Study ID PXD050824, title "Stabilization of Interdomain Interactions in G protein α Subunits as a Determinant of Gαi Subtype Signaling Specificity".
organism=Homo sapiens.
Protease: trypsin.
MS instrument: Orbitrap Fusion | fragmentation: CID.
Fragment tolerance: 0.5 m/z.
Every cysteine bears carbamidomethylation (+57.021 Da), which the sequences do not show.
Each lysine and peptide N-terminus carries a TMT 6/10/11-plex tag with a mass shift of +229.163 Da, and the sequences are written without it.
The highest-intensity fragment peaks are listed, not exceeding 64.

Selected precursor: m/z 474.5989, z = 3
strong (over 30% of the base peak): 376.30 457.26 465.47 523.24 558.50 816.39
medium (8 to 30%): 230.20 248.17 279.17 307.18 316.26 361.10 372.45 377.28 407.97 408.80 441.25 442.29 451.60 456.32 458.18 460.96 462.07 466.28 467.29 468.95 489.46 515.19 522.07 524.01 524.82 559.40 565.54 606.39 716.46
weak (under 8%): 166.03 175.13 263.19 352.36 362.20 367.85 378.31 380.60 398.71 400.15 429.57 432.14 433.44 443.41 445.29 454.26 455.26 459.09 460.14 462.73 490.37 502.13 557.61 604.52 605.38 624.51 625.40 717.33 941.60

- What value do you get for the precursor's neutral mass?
  The neutral mass is 1420.775 Da, from (m/z − 1.00728) × 3.

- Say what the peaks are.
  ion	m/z
y4^2	316.26
b4^2	361.10
y1	376.30
y6^2	408.80
y7^2	465.47
parent-H2O^3	468.95
y2	489.46
y8^2	523.24
b3	606.39
y6	816.39

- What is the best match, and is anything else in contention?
  M(+15.99)DNNAAAIK (95%)

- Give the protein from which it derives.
  Ubiquitin-protein ligase E3A (UBE3A, Q05086), residues 63 to 71.

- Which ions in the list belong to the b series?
  b3 and b4.

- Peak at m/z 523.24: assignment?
  At m/z 523.24: y8^2, corresponding to the last 8 residues (DNNAAAIK), charge 2+.